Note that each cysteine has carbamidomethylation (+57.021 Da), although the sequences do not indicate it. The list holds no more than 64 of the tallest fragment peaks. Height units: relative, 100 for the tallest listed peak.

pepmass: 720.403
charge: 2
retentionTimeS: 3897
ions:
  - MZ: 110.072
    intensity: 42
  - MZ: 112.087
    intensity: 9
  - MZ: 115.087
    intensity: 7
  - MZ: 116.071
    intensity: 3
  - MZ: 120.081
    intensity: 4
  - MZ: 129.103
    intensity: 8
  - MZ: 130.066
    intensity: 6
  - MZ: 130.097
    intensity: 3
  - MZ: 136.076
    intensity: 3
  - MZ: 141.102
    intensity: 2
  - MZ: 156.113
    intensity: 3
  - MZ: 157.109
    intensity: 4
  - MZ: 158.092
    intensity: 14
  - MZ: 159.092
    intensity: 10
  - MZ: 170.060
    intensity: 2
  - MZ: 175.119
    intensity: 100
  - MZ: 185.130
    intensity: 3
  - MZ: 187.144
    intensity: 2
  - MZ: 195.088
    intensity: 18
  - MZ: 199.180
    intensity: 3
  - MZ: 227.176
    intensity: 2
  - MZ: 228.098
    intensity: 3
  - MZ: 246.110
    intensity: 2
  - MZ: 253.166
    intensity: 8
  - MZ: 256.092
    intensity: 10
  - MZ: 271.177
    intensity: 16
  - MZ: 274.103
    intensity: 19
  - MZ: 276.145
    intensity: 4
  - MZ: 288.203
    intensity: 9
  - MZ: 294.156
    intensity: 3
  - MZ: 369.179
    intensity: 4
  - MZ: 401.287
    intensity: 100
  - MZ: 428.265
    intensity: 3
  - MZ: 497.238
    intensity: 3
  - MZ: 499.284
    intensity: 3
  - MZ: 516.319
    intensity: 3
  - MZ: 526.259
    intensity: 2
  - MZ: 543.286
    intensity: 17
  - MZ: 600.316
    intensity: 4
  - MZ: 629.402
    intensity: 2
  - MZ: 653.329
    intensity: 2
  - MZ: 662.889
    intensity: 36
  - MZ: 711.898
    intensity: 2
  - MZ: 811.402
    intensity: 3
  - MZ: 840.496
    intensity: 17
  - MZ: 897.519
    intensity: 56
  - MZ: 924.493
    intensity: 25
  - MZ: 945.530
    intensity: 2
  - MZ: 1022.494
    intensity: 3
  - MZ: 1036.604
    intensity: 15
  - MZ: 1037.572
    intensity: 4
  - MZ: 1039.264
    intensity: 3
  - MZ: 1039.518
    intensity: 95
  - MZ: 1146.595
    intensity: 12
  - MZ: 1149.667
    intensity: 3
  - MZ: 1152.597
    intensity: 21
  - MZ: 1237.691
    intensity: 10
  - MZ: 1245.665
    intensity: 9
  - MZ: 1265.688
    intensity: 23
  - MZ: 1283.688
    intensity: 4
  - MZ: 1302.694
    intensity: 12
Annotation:
  112.087 imm. R-17
  157.109 y1-18
  158.092 y1-17
  175.119 y1
  199.180 int(LL-28)
  227.176 int(LL)
  246.110 a3
  256.092 b3-18
  271.177 y2-17
  274.103 b3
  288.203 y2
  369.179 b4-18
  401.287 y3
  428.265 int(GTLR)
  499.284 y4-17
  516.319 y4
  526.259 b5-17
  543.286 b5
  600.316 b6
  629.402 y5
  662.889 y12^2+
  711.898 precursor-17^2+
  811.402 b8
  840.496 y7
  897.519 y8
  924.493 b9
  1022.494 b10-17
  1036.604 y9-17
  1039.518 b10
  1149.667 y10-17
  1152.597 b11
  1237.691 a12
  1265.688 b12
Ranked matches:
1. DGTLRGPNLDLLR 85%
2. DGTLRGPNIDLLR 10%
Mods: none; Share of listed intensity explained: 77%; Precursor neutral mass: 1438.791 Da

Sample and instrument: Derived from Microbacterium sp. Sample details: strain: HG3. For digestion, trypsin was used. Instrument for these spectra: Q Exactive HF.